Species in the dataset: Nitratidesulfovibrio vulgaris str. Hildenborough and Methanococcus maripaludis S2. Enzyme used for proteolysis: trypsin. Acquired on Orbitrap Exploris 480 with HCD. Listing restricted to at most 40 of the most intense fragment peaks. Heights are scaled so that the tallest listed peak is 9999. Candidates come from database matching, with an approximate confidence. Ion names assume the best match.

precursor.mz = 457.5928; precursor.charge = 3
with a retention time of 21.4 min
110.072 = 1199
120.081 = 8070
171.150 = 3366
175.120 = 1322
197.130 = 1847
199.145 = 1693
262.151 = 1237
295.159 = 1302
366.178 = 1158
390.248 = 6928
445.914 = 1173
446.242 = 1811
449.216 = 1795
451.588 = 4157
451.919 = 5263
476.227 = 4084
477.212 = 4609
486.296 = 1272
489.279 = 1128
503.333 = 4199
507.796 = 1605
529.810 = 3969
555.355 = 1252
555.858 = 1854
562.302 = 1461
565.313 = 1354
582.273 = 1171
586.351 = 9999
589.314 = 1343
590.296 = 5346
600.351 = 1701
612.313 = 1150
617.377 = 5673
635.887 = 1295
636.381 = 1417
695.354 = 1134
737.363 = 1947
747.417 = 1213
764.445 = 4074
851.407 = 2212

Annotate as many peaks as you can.
110.07 [H immonium], 120.08 [F immonium], 295.16 [b(5)-H2O^2], 366.18 [internal-LDH], 390.25 [y(3)], 451.59 [prec-H2O^3], 451.92 [prec-NH3^3], 476.23 [b(4)-H2O], 477.21 [b(4)-NH3], 503.33 [y(4)], 507.80 [y(8)^2], 565.31 [y(9)^2], 589.31 [b(5)-H2O], 590.30 [b(5)-NH3], 600.35 [y(5)-NH3], 617.38 [y(5)], 737.36 [b(6)-NH3], 747.42 [y(6)-NH3], 764.45 [y(6)], 851.41 [b(7)-NH3]

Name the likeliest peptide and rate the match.
QLDHLFNISRK (99%)

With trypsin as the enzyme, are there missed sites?
The missed-cleavage count is 1, with no cut after R10.

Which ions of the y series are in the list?
y3, y4, y5, y6, y8 and y9.

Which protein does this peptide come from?
Formate acetyltransferase, putative (DVU_2272, Q729S7, Nitratidesulfovibrio vulgaris), residues 522 to 532.

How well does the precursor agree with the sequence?
Using the theoretical m/z of 457.5895, one obtains an error of +7.2 ppm.